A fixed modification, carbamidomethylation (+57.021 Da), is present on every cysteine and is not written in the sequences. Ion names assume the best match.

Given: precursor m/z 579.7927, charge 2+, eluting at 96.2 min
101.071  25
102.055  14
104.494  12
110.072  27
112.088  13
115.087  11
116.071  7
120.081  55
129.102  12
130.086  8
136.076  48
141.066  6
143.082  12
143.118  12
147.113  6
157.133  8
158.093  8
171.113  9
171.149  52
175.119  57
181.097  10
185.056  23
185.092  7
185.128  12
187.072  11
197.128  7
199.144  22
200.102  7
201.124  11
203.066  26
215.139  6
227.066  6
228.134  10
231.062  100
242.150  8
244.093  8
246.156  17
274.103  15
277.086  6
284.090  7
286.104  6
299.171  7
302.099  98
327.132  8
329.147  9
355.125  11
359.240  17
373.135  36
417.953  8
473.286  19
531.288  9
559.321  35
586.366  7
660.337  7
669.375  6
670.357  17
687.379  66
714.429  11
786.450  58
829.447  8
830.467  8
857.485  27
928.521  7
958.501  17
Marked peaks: y1+ +R 175.119, y2+ +A 246.156, y3+ +L 359.240, y5+ +AE 559.321, y6+ +Q 687.379, y7+ +V 786.450, y8+ +A 857.485, y9+ +A 928.521, b2+ +DD 231.062, b3+ +A 302.099, b4+ +A 373.135, y1-NH3+ 158.093, y6-H2O+ 669.375, y6-NH3+ 670.357, b3-H2O+ 284.090, b4-H2O+ 355.125, a2+ 203.066, a3+ 274.103, AA-CO internal 115.087, AA internal 143.082, AV-CO internal 143.118, LA-CO internal 157.133, AV internal 171.113, LA internal 185.128, DA internal 187.072, QA internal 200.102, VQ internal 228.134, AAV internal 242.150, AVQ internal 299.171, QAE internal 329.147, imm. Q 101.071, imm. E 102.055, imm. R-NH3 112.088
ID: DDAAVQAELAR (very strong, 99%)
Modifications: none | Precursor error: +2.7 ppm | Bonds covered: 8 of 10 | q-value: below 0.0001 | Stretches of unproven order: A7-E8

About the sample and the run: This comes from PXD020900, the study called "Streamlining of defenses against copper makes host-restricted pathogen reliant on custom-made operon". In terms of species, the sample is from Bordetella bronchiseptica. Proteins were proteolysed with trypsin. Note that the instrument was Q Exactive.